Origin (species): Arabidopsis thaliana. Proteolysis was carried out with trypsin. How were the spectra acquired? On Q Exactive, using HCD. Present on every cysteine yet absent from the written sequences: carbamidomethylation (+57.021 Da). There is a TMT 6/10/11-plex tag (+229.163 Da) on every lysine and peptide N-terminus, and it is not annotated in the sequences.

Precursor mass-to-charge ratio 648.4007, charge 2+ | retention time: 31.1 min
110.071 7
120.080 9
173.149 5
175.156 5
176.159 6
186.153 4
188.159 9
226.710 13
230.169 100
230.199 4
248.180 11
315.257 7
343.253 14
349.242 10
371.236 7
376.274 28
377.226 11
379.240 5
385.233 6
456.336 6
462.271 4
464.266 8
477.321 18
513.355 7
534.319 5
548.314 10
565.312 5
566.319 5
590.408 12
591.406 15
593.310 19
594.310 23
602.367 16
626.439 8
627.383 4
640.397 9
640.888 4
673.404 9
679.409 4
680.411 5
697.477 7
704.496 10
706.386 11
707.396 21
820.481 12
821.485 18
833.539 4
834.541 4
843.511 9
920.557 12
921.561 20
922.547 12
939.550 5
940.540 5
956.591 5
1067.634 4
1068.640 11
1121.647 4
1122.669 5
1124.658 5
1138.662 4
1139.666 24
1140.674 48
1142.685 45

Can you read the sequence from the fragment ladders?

For the precursor at m/z 648.4007 in charge state 2+, the neutral mass is 1294.787 Da.

y series (read from the C-terminus; start 19.018, water plus a proton):
y1 376.274: +357.256 = K(+229.16)
y2 477.321: +101.047 = T
y3 590.408: +113.087 = L/I
Remainder from the last y ion to MH+: 705.39 = a gap (residues unknown)

b ladder as read from the N-terminus, with a proton (1.007) as the base:
b1 377.226: +376.219 = F with the terminal +229.16
b2 464.266: +87.040 = S
b3 593.310: +129.044 = E
b4 706.386: +113.076 = L/I
Beyond the last b ion, up to the whole peptide (MH+, less water): 571.40 = a gap (residues unknown)

FSEILTK is the matched peptide, and its calculated mass is 1294.790 Da. The steps do not tell L from I, so the letters chosen there are not shown by the ladders.

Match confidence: 0.99
Interpreted peaks: 120.080 (immonium F), 230.169 (cleaved tag), 343.253 (y(4)-H2O^2), 349.242 (a(1)), 376.274 (y(1)), 377.226 (b(1)), 464.266 (b(2)), 477.321 (y(2)), 565.312 (a(3)), 590.408 (y(3)), 593.310 (b(3)), 706.386 (b(4))